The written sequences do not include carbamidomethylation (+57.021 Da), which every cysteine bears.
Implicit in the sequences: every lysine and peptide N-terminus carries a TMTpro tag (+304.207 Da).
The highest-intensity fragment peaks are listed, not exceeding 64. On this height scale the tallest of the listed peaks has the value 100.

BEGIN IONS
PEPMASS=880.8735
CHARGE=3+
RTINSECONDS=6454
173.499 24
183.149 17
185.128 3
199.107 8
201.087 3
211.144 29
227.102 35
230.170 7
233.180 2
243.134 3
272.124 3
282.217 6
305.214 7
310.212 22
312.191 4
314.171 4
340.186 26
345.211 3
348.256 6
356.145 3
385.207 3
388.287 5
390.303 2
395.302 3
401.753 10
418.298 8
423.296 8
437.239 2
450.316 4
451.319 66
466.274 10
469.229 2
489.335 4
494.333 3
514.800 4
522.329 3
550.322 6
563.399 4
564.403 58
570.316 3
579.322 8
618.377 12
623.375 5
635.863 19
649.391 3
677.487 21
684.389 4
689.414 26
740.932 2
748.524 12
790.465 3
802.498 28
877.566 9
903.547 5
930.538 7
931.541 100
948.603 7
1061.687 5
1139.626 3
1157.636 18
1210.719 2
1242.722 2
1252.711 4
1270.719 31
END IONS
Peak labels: y1+ +K (451.319); y2+ +L (564.403); y3+ +I (677.487); y4+ +A (748.524); y5+ +E (877.566); y6+ +A (948.603); y7+ +L (1061.687); b1+ +L (418.298); b2+ +A (489.335); b3+ +E (618.377); b4+ +A (689.414); b5+ +L (802.498); b6+ +E (931.541); b8+ +PE (1157.636); b9+ +L (1270.719); b8-H2O+ (1139.626); b9-H2O+ (1252.711); a1+ (390.303); a6+ (903.547); a9+ (1242.722); internal-LP-CO (183.149); internal-AL (185.128); internal-EP-CO (199.107); internal-AE (201.087); internal-LP (211.144); internal-EP (227.102); internal-LE (243.134); internal-AEA (272.124); internal-PLV (310.212); internal-EAL (314.171); internal-LEP (340.186); internal-EPE (356.145); internal-AEAL (385.207); internal-LPLV (423.296); internal-PELP (437.239); internal-LEPE (469.229); internal-PLVLA (494.333); internal-PELPL (550.322); internal-PLVLAE (623.375); internal-PELPLV (649.391); whole tag (305.214)
Best candidate: LAEALEPELPLVLAEAILK (0.99)
Modified residues: only the fixed ones | Error: -0.9 ppm | Explained intensity: 81% | Precursor neutral mass: 2639.599 Da | Order taken from the database: P7-E8, P10-V12

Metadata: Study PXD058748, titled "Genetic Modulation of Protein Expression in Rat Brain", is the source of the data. Species sampled: Rattus norvegicus. Protein cleavage by trypsin. Tandem mass spectra were obtained on Orbitrap Fusion by means of HCD fragmentation.